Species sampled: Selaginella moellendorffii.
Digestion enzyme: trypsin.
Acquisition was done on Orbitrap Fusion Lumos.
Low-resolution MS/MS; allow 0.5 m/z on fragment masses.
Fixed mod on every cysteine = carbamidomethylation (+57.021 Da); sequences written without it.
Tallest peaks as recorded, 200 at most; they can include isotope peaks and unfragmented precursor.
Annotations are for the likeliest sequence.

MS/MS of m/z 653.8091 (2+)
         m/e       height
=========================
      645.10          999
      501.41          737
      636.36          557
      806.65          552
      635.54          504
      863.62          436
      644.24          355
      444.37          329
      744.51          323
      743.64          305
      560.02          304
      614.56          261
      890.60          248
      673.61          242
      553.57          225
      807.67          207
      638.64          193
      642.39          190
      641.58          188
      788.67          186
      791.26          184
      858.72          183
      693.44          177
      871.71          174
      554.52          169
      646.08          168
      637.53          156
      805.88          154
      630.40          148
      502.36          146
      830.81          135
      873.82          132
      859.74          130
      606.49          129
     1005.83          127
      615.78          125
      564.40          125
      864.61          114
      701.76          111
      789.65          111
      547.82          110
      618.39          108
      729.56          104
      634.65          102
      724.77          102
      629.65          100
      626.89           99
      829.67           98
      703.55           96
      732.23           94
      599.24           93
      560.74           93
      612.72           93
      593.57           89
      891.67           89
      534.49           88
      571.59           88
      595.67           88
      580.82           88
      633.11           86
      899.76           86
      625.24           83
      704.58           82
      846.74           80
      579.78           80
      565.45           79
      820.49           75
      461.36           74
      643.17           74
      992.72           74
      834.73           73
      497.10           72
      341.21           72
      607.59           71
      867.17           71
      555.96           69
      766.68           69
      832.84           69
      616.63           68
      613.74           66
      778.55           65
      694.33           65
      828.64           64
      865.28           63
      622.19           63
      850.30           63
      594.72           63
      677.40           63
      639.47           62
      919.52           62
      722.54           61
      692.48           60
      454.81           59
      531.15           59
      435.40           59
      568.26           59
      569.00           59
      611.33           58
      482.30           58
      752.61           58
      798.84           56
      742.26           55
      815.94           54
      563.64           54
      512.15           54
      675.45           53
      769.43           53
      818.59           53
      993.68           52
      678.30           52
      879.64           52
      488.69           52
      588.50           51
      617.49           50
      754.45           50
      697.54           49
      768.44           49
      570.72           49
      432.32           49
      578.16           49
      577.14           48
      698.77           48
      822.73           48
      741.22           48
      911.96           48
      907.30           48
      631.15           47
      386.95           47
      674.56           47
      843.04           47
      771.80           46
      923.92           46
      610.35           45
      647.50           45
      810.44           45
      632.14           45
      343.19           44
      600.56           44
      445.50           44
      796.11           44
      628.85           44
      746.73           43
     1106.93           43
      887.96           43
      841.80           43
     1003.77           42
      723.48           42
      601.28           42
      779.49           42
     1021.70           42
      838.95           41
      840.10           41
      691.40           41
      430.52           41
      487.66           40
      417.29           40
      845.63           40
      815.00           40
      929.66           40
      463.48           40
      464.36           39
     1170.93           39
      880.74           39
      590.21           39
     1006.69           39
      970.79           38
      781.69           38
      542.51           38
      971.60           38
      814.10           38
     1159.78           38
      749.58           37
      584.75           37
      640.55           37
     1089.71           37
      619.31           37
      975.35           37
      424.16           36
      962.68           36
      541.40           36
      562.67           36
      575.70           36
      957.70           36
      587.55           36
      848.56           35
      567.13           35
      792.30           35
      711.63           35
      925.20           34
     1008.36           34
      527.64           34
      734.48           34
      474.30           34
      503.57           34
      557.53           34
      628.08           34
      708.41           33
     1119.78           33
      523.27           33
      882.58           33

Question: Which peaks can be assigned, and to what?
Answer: y4 at 444.37; y5 at 501.41; y6 at 614.56; y7 at 743.64; y8 at 890.60; y9 at 1021.70; b5 at 564.40; b6 at 693.44; b7 at 806.65; b8 at 863.62; b6-18 at 675.45; p-18^2 at 645.10; y4 13C at 445.50; y5 13C at 502.36; b6 13C at 694.33; b7 13C at 807.67; b8 13C at 864.61; y8 13C at 891.67

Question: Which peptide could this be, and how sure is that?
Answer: GDLMFEIGPDGR
Confidence: confident

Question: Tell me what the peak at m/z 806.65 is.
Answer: The peak at m/z 806.65 is the ion b7, which here means the first 7 residues (GDLMFEI), charge 1+.

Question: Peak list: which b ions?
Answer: b5, b6, b7 and b8.